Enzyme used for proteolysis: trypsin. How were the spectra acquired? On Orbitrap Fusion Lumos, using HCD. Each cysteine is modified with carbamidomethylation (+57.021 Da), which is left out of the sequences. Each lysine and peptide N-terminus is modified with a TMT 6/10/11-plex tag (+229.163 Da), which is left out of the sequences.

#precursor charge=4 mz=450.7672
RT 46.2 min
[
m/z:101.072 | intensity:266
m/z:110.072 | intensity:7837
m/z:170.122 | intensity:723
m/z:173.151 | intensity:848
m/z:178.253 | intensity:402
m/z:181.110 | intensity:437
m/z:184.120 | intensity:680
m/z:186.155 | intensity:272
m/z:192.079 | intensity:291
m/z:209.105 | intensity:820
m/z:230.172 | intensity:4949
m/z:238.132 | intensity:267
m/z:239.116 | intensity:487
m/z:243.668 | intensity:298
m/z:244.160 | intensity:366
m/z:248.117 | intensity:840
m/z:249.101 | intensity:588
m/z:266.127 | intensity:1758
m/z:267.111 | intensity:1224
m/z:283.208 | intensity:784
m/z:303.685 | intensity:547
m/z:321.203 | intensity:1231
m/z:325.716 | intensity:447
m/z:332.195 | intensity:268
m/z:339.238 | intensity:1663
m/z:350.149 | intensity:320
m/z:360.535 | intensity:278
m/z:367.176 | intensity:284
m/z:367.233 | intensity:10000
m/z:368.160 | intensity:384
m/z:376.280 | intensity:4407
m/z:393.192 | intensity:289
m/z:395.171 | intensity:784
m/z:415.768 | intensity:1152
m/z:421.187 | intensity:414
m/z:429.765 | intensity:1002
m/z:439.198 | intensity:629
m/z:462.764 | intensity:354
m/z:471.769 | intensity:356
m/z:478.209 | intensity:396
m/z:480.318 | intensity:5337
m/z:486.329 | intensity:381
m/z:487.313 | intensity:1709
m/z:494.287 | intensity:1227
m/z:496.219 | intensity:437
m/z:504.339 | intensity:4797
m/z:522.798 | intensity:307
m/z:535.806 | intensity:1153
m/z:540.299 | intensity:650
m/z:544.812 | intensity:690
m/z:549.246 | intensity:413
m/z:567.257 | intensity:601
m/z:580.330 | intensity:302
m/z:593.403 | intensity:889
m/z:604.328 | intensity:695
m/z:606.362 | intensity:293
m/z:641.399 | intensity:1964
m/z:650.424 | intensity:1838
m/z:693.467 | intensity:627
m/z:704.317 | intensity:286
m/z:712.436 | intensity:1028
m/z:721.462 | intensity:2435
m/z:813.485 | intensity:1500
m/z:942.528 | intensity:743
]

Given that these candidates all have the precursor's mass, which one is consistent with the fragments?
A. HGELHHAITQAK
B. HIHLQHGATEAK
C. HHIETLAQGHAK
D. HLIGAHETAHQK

Option: D; peptide: HLIGAHETAHQK. The matched b and y ions number 3 for A, 8 for B, 6 for C and 22 for D.

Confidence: high
Fragment matches:
m/z 367.233: b1
m/z 110.072: imm(H)
m/z 480.318: b2
m/z 230.172: tag ion
m/z 504.339: y2
m/z 376.280: y1
m/z 721.462: b5
m/z 641.399: y3
m/z 650.424: b4
m/z 266.127: internal-HQ
m/z 487.313: y2-NH3
m/z 339.238: a1
m/z 813.485: y5
m/z 321.203: y3++
m/z 494.287: b7++
m/z 267.111: internal-HE
m/z 535.806: b8-H2O++
m/z 712.436: y4
m/z 429.765: b6++
m/z 593.403: b3
m/z 209.105: internal-AH
m/z 395.171: internal-GAHE
m/z 942.528: y6
m/z 604.328: y9++
m/z 544.812: b8++
m/z 184.120: b1++
m/z 540.299: y7++
m/z 439.198: internal-AHET
m/z 693.467: a5
m/z 249.101: internal-HE-H2O
m/z 239.116: internal-HE-CO
m/z 325.716: b4++
m/z 181.110: internal-AH-CO
m/z 368.160: internal-HET
m/z 486.329: y2-H2O
m/z 244.160: y2-NH3++
m/z 471.769: y6++
m/z 462.764: y6-H2O++
m/z 350.149: internal-HET-H2O
m/z 580.330: b9++
m/z 360.535: y7+++
m/z 238.132: internal-HQ-CO
m/z 101.072: imm(Q)